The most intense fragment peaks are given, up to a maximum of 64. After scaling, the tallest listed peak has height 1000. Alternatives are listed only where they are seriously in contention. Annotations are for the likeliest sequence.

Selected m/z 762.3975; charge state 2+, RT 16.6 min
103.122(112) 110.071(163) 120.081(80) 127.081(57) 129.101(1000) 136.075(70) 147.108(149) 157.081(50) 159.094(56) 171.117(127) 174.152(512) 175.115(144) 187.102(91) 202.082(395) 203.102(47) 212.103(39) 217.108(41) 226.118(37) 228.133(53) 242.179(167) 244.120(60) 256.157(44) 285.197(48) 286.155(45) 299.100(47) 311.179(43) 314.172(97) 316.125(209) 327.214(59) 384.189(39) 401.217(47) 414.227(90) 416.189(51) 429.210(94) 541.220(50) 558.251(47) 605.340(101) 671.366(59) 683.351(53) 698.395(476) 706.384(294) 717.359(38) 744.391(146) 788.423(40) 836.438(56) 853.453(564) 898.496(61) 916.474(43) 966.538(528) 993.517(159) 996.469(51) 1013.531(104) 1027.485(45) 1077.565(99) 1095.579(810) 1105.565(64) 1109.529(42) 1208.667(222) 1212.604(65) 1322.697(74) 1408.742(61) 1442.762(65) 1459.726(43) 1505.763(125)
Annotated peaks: y5 = 605.340; y6 = 706.384; y7 = 853.453; y8 = 966.538; y9 = 1095.579; y10 = 1208.667; y11 = 1322.697; b2 = 202.082; b3 = 316.125; b4 = 429.210; b5 = 558.251; y9-H2O = 1077.565; b3-NH3 = 299.100; b5-NH3 = 541.220; a4 = 401.217; int(TT) = 203.102; int(NI) = 228.133; Imm-F = 120.081
Match: NSNIELFTTNSKR, high
Calculated monoisotopic mass: 1522.7740 Da
Error: +4.2 ppm
Bonds covered: 7 of 12
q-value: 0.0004
Stretches of unproven order: N1-S2, T9-R13

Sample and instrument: Proteolytic enzyme: trypsin.